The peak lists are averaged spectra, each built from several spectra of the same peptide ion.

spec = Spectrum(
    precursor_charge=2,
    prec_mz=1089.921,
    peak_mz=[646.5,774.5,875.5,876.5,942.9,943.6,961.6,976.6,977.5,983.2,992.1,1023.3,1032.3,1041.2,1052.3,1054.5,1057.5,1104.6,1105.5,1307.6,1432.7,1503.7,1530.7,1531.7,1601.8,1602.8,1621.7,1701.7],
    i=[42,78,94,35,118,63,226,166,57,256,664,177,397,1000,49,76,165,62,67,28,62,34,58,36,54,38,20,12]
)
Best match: GAS[Phospho]T[Phospho]TAGS[Phospho]TTGATTGANAVQSK [0.35]; or GAS[Phospho]TT[Phospho]AGS[Phospho]TTGATTGANAVQSK [0.15]; or GAS[Phospho]T[Phospho]TAGST[Phospho]TGATTGANAVQSK [0.10]; or GAS[Phospho]T[Phospho]TAGSTT[Phospho]GATTGANAVQSK [0.05]; or another sequence or form [0.35]
The site of the modification is ambiguous.
Peaks accounted for, taking the likeliest candidate: y6 (646.5); y8 (774.5); y9 (875.5); y10 (976.6); y10 iso1 (977.5); precursor-H3PO4 2+ (1041.2); b10-H2O (1057.5); y12 (1104.6); b12-H3PO4 (1105.5); b14-H3PO4 (1307.6); y16-H3PO4 (1432.7); y17-H3PO4 (1503.7); y16 (1530.7); y16 iso1 (1531.7); y17 (1601.8); y17 iso1 (1602.8); b18-NH3 (1701.7)

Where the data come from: The sample analysed here came from Plasmodium falciparum. Fragmentation was carried out by CID. The fragment scans are low resolution (about ±0.5 m/z).